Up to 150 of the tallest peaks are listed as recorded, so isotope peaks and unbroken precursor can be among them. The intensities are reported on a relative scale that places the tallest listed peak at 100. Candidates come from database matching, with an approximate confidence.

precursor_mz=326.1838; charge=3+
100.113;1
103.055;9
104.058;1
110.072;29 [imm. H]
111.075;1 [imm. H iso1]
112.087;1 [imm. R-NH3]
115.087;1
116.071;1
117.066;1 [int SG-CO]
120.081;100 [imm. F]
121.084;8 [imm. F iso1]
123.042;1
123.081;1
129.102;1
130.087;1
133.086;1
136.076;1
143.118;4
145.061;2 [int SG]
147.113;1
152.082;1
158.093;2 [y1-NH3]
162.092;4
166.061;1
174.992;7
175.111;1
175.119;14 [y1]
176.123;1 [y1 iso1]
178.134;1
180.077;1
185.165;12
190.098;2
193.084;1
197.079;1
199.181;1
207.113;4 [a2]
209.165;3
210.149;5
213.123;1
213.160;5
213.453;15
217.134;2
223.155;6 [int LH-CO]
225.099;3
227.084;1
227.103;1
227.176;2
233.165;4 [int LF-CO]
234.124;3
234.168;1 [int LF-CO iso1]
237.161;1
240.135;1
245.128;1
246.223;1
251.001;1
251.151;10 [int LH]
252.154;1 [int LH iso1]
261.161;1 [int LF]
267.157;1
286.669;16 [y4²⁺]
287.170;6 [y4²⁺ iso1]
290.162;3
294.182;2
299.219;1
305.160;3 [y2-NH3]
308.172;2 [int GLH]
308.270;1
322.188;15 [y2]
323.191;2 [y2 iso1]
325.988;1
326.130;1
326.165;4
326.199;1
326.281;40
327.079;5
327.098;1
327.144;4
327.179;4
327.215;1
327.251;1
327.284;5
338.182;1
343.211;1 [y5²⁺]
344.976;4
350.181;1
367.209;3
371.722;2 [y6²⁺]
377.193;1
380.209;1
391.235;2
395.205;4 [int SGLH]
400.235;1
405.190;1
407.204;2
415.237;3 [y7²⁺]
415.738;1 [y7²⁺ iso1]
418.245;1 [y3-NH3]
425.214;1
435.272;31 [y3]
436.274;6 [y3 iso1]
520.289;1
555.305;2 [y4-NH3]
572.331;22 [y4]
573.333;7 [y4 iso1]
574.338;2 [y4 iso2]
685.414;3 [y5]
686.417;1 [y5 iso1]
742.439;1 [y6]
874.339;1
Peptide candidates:
* FSGLHLFR: very strong, 99%
Modifications: none
Molecular formula: C47H69N13O10
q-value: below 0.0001
Source protein: Chondroitin sulfate glucuronyltransferase (CHPF2, Q9P2E5)
Residues: 711-718
Species: Homo sapiens
Measured neutral mass: 975.530 Da
Order not shown by the fragments: none

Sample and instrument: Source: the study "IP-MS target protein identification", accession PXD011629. Sample conditions: material: SDS-PAGE gel band of immunoprecipitate; treatment: immunoprecipitation with monoclonal antibody; extract: antibody pull-down, in-gel digest. The proteins had been digested by trypsin. Peptide fragmentation: HCD.